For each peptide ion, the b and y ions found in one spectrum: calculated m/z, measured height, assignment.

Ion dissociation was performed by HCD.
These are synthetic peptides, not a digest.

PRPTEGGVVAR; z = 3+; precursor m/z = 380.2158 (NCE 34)
345.224,10000 y3
175.119,7944 y1
695.347,4629 b7
246.156,4077 y2
558.336,4006 y6
254.161,3821 b2
444.293,2146 y4
501.314,1753 y5
452.262,1304 b4
319.666,1277 b6++
581.304,986 b5
348.177,939 b7++

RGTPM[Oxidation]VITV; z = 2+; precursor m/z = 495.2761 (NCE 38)
559.266,10000 b5
658.334,7148 b6
219.134,4783 y2
280.136,3301 b5++
315.178,1831 b3
206.619,1760 b4++
118.086,1565 y1
771.418,1305 b7
214.130,541 b2
872.466,274 b8
412.230,245 b4
436.737,205 b8++
329.671,203 b6++

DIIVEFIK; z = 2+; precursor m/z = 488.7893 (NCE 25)
748.460,10000 y6
635.376,4502 y5
229.118,3911 b2
536.308,1357 y4
374.734,984 y6++
342.202,883 b3
407.265,422 y3
147.113,241 y1
260.197,215 y2
441.271,106 b4
717.382,70 b6
431.276,60 y7++
570.313,45 b5
318.192,19 y5++
830.466,12 b7
861.544,12 y7

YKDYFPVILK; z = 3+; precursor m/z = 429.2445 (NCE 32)
569.402,10000 y5
260.197,6431 y2
285.205,5806 y5++
373.281,5200 y3
147.113,4978 y1
472.349,3625 y4
407.193,2610 b3
717.324,1738 b5
570.256,1443 b4
292.166,1279 b2

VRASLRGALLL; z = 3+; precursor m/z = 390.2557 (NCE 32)
462.791,10000 b9++
132.102,4058 y1
406.248,3672 b8++
519.333,3311 b10++
924.574,475 b9
370.730,448 b7++
342.219,443 b6++
245.186,326 y2
811.490,258 b8
256.177,193 b2
527.330,89 b5
414.246,49 b4
740.453,35 b7
327.214,32 b3